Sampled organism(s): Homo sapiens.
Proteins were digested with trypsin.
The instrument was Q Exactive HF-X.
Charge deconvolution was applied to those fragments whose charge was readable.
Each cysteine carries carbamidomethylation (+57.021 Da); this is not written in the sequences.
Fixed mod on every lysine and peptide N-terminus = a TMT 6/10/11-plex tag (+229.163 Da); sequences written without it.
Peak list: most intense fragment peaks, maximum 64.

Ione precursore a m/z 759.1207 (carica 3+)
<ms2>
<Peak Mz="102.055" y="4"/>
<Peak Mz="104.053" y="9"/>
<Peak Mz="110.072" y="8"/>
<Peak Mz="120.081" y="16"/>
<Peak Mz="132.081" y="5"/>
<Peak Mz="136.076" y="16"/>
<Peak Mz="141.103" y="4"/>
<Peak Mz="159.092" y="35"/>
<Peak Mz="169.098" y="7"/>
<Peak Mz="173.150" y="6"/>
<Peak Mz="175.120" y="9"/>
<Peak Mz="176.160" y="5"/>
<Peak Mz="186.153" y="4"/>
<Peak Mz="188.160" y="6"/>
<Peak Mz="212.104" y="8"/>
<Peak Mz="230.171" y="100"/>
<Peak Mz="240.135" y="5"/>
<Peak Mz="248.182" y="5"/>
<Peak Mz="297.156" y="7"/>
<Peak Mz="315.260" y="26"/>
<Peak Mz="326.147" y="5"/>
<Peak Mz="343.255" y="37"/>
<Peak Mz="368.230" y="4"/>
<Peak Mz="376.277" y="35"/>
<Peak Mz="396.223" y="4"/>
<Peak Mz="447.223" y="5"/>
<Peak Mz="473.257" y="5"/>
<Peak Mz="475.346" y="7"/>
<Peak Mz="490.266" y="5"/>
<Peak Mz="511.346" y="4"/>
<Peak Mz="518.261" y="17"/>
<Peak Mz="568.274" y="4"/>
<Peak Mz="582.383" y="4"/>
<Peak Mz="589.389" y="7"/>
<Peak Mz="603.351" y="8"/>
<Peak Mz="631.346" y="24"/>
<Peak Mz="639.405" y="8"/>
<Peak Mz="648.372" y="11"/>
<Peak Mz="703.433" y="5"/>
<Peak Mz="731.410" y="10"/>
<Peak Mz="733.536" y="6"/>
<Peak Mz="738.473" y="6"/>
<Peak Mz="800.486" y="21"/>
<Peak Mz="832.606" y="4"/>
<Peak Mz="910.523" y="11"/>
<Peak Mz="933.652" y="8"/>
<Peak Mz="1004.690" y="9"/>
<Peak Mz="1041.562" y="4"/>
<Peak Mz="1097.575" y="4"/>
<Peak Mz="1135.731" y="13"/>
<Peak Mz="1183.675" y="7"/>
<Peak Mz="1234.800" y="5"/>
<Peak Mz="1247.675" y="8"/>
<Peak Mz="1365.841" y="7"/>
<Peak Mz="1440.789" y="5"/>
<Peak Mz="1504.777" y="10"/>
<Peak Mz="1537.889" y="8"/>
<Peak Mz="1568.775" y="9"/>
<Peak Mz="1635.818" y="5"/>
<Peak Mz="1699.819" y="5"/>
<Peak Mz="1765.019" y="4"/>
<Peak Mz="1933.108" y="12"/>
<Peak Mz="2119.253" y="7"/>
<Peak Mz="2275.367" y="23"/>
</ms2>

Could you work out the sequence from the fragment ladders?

Neutral precursor mass: 2274.340 Da, from m/z 759.1207 at charge 3+.

Here is the y series, read from the C-terminus and starting from water plus a proton (19.018):
y1 376.277: +357.259 = K(+229.16)
y2 733.536: +357.259 = K(+229.16)
y3 832.606: +99.070 = V
y4 933.652: +101.046 = T
y5 1004.690: +71.038 = A
y6 1135.731: +131.041 = M
y7 1234.800: +99.069 = V
y8 1365.841: +131.041 = M
y10 1537.889: +172.048 = possibly D + G (order not shown)
y? 1765.019: +227.130 = possibly A + R, or L/I + N, or Q + V (order not shown)
y? 1933.108: +168.089 = possibly A + P (order not shown)
MH+ exceeds the last y ion by 342.24, corresponding to L/I with the terminal +229.16

Take a proton (1.007) as the start and read the b series from the N-terminus:
b1 343.255: +342.248 = L/I with the terminal +229.16
b3 511.346: +168.091 = possibly A + P (order not shown)
b4 582.383: +71.037 = A
b5 639.405: +57.022 = G
b6 738.473: +99.068 = V
b8 910.523: +172.050 = possibly D + G (order not shown)
b9 1041.562: +131.039 = M

These singly charged ions give only part of the sequence: L{168.091}AGV{172.050}MVMATVKK. L stands for leucine or isoleucine, which have the same mass.

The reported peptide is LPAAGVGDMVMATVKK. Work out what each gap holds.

PA weighs 168.090, for the gap of 168.091.
GD weighs 172.048, for the gap of 172.050.
Calculated mass 2274.341 Da; observed 2274.340 Da.

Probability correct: 99%
Fragment matches: immonium M = 104.053, intact tag = 230.171, internal PAA = 240.135, internal PAAG = 297.156, a1 = 315.260, b1 = 343.255, y1 = 376.277, internal PAAGV = 396.223, b3 = 511.346, b4 = 582.383, b5 = 639.405, y2 = 733.536, b6 = 738.473, y3 = 832.606, b8 = 910.523, y4 = 933.652, y5 = 1004.690, b9 = 1041.562, y6 = 1135.731, y7 = 1234.800, y8 = 1365.841, y10 = 1537.889, y13 = 1765.019, y15 = 1933.108, parent = 2275.367